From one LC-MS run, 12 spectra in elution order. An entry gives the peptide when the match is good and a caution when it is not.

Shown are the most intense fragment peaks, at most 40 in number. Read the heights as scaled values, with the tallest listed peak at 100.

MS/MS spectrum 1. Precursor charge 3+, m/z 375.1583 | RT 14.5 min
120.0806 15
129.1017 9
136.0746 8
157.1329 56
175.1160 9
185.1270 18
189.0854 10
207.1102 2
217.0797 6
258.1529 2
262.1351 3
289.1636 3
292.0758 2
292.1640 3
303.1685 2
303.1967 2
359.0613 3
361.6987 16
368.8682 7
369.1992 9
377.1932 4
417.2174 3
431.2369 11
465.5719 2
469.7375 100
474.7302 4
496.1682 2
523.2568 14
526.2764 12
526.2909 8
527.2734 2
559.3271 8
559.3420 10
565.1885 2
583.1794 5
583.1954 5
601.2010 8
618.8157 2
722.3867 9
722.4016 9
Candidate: (ac)-SHC(cam)SSFSNR (uncertain)
Measured neutral mass: 1122.453 Da
Marked peaks:
immonium F	120.08
y4	523.26
y1	175.12
b5	601.20
b5-H2O	583.20
y2	289.16
y4++	262.14
b4-H2O	496.17

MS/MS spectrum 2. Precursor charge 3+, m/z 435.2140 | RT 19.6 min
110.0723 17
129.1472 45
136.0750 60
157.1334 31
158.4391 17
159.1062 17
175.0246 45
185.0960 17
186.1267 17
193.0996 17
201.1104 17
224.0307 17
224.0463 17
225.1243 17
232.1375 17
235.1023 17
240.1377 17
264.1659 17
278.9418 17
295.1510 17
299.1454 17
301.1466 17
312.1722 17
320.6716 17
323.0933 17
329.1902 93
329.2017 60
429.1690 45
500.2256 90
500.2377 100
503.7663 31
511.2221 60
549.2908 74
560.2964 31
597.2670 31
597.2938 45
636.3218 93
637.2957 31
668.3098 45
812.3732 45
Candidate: MRPDPASGYPGR (secure)
Modifications: none
Backbone bonds with an ion: 8 of 11
Measured neutral mass: 1302.620 Da
Marked peaks:
y3	329.19
y6	636.32
b4	500.23
y5	549.29
immonium Y	136.08
b5	597.29
b6	668.31
b8	812.37
b3++	193.10
y2	232.14
b5++	299.15
y3-NH3	312.17

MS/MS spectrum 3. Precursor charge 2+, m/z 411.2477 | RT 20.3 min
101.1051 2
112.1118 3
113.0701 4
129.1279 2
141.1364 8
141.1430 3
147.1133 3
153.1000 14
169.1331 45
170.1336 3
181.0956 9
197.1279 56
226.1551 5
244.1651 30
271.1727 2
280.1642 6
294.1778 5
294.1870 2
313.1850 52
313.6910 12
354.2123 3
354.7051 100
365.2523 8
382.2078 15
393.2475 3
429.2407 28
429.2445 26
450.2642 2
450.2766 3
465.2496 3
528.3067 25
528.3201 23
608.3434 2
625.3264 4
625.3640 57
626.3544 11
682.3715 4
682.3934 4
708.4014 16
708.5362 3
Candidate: (+26)-LGPVGQPK (uncertain)
Measured neutral mass: 820.481 Da
Marked peaks:
y6	625.36
b2	197.13
y6++	313.19
a2	169.13
y2	244.17
y4	429.24
y5	528.32
internal-PVGQ	382.21
y6++ 13C	313.69
a4	365.25
y2-H2O	226.16
b3	294.18
y7	682.39
y3-H2O	354.21
b4	393.25
a2 13C	170.13
y1	147.11
a1	112.11
b5	450.28
y6-NH3	608.34
immonium K	101.11

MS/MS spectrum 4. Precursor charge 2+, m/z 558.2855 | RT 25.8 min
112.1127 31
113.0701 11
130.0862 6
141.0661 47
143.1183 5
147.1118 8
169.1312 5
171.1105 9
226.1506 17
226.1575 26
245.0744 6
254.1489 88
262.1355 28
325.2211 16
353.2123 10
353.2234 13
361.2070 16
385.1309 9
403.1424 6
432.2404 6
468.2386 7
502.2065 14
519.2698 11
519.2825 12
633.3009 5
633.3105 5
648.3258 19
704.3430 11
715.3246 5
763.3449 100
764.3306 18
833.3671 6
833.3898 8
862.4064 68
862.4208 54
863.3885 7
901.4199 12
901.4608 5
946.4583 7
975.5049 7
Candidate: (+26)-GGLVDESAVDK (probable)
Modifications: an acetaldehyde adduct on the N-terminus
Backbone bonds with an ion: 9 of 10
Measured neutral mass: 1114.556 Da
Marked peaks:
y7	763.34
b3	254.15
y8	862.42
b2	141.07
y2	262.14
a3	226.16
y6	648.33
a4	325.22
y3	361.21
b4	353.22
y5	519.28
a2	113.07
internal-GL	171.11
y1	147.11
y9	975.50
b5	468.24
y1-NH3	130.09
internal-DESA	403.14
y4	432.24
internal-DE	245.07
internal-GL-CO	143.12

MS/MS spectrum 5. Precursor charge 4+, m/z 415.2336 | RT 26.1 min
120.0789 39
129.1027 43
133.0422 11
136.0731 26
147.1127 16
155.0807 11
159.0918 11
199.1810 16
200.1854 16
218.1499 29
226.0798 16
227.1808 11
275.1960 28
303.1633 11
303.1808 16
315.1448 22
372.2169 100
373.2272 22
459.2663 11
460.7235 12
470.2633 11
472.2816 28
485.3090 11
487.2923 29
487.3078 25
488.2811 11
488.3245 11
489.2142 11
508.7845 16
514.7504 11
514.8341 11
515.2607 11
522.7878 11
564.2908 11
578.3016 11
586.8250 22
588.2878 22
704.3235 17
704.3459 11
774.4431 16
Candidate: KLVDRFNNGQLPGAK with an M+1 precursor (uncertain); alternatively KLVDRFNN(deam)GQLPGAK (outside chance)
Deamidation and a 13C precursor both add about 1 Da.
Measured neutral mass: 1656.905 Da (M+1 peak)
Marked peaks for the leading candidate:
y4	372.22
y1-H2O	129.10
immonium F	120.08
y2	218.15
b10++	586.83
y4 13C	373.23
y1	147.11
y5	485.31
y10-NH3++	514.75
y10-NH3++ 13C	515.26
b9++	522.79
b10-NH3++	578.30

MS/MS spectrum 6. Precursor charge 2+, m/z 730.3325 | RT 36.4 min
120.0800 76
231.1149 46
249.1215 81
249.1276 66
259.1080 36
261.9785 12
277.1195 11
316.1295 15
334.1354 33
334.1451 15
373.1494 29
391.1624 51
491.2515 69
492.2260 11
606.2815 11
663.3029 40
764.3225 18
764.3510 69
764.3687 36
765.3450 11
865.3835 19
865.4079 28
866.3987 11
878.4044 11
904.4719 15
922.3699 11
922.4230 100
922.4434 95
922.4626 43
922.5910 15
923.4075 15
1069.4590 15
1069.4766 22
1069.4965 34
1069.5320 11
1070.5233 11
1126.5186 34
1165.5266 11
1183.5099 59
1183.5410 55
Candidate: (ac)-SFGGFGTTGDTNTR (favoured)
Measured neutral mass: 1458.650 Da
Marked peaks:
y9	922.42
a2	249.12
immonium F	120.08
y7	764.35
y4	491.25
y12	1183.54
b4	391.16
y6	663.30
b2-H2O	259.11
y11	1126.52
y10	1069.50
b3	334.14
b4-H2O	373.15
y8	865.41
b3-H2O	316.13
b2	277.12
y5	606.28
y7 13C	765.35
y8 13C	866.40
y12-H2O	1165.53

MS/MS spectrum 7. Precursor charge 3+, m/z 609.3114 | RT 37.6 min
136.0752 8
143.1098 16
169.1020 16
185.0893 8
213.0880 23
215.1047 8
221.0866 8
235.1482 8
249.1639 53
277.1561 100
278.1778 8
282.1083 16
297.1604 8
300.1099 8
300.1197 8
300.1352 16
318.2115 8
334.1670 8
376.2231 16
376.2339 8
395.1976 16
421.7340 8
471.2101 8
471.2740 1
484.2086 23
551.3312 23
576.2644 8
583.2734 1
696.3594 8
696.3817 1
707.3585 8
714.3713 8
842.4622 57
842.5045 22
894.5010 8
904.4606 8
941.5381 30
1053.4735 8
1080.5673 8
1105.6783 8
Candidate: (+26)-DASLYGLGENTQPHGIK (outside chance)
Measured neutral mass: 1824.912 Da
Marked peaks:
b2	213.09
y5	551.33
b3-H2O	282.11
b4-H2O	395.20
immonium Y	136.08
a2	185.09
b3	300.12
b5	576.26
y13++	707.36
y8	894.50
y10	1080.57

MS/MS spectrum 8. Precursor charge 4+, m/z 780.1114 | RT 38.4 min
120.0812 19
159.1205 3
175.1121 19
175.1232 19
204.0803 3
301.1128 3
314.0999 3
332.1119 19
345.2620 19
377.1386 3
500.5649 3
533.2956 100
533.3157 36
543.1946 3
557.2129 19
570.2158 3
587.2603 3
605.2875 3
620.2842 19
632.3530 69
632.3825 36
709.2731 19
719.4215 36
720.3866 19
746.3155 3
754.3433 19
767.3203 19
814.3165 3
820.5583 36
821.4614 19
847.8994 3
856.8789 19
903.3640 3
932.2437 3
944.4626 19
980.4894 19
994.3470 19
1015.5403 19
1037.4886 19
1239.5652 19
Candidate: FGNGQTPEINLAGHC(cam)NPASN(deam)GC(cam)TSVSTGIR (favoured); alternatively FGNGQTPEINLAGHC(cam)NPASNGC(cam)TSVSTGIR with an M+1 precursor (outside chance); alternatively FGNGQTPEINLAGHC(cam)N(deam)PASNGC(cam)TSVSTGIR (outside chance)
Deamidation and a 13C precursor both add about 1 Da.
Measured neutral mass: 3116.416 Da
Marked peaks for the leading candidate:
y5	533.30
y6	632.38
y7	719.42
immonium F	120.08
y1	175.12
y12++	620.28
b9	944.46
y9	980.49
y10	1037.49
y12	1239.57
b6-H2O	587.26
b6	605.29
b8-NH3	814.32

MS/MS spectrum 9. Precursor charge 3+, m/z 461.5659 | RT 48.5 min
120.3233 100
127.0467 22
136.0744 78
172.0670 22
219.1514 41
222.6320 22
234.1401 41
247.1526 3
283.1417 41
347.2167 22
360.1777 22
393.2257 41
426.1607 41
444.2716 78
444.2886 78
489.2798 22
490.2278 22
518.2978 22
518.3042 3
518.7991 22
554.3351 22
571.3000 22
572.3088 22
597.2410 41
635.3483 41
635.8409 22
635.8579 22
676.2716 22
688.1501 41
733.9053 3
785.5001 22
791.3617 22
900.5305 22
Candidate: GNYFDPPFPISK with an M+1 precursor (secure)
Modifications: none
Backbone bonds with an ion: 6 of 11
Measured neutral mass: 1381.676 Da (M+1 peak)
Marked peaks:
immonium Y	136.07
y4	444.29
y2	234.14
y7++	393.23
internal-YFD	426.16
b5	597.24
b2	172.07
y3	347.22
b6-H2O	676.27
b7	791.36

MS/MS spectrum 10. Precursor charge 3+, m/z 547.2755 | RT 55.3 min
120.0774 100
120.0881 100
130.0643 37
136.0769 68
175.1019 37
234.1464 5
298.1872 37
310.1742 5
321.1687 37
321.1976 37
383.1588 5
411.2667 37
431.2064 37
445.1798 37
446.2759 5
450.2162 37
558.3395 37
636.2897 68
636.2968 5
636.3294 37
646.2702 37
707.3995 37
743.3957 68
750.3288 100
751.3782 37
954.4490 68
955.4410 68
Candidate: SPILFQGFNWESSK (secure)
Modifications: none
Backbone bonds with an ion: 10 of 13
Measured neutral mass: 1638.805 Da
Marked peaks:
y6	750.33
b7	743.40
y8	954.45
y8 13C	955.44
b3	298.19
y3	321.17
b4	411.27
y4	450.22
b5	558.34
y2	234.15
y5	636.30

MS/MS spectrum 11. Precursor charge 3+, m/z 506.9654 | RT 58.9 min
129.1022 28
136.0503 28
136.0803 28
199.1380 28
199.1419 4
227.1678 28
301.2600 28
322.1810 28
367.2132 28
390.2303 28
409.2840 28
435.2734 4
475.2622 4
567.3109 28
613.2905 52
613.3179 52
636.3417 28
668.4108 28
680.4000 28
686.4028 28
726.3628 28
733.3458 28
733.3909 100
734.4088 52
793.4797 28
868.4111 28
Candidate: SSLTLLAVPNSFLR with an M+1 precursor (probable)
Modifications: none
Backbone bonds with an ion: 4 of 13
Measured neutral mass: 1517.874 Da (M+1 peak)
Marked peaks:
y6	733.39
y5	636.34
b7	686.40
y3	435.27

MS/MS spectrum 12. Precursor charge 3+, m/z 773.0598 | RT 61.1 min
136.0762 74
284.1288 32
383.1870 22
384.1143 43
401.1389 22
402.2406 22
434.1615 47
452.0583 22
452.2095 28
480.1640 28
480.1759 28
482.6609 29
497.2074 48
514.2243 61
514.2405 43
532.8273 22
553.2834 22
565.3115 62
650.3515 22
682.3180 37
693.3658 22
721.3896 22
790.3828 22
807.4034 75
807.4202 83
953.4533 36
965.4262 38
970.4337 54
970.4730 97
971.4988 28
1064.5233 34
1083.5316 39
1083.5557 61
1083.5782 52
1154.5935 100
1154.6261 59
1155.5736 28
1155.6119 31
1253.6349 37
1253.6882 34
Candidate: N(deam)GNNLPAPGEVVALYNQYNIR (probable); alternatively NGN(deam)NLPAPGEVVALYNQYNIR (outside chance); alternatively NGNN(deam)LPAPGEVVALYNQYNIR (outside chance)
The doubt is over which residue is modified.
Modifications: deamidation on N1
Backbone bonds with an ion: 12 of 20
Measured neutral mass: 2316.158 Da
Marked peaks for the leading candidate:
y9	1154.59
y7	970.47
y6	807.40
immonium Y	136.08
y4	565.31
b5	514.22
y8	1083.56
b5-NH3	497.21
b4-NH3	384.11
b10	965.43
b7	682.32
y7-NH3	953.45
b11	1064.52
y10	1253.69
internal-PGE	284.13
y9 13C	1155.61
internal-PAPGE	452.21
internal-PGEV	383.19
b4	401.14
y3	402.24
y5	693.37
y6-NH3	790.38

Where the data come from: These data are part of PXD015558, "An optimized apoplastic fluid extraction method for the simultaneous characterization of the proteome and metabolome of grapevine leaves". Organism: Vitis vinifera. Conditions of this sample: material: leaf apoplastic fluid; extract: apoplastic proteins, methanol/ammonium acetate precipitated, in-gel trypsin digest. The protease here was trypsin. The instrument used was TripleTOF 6600.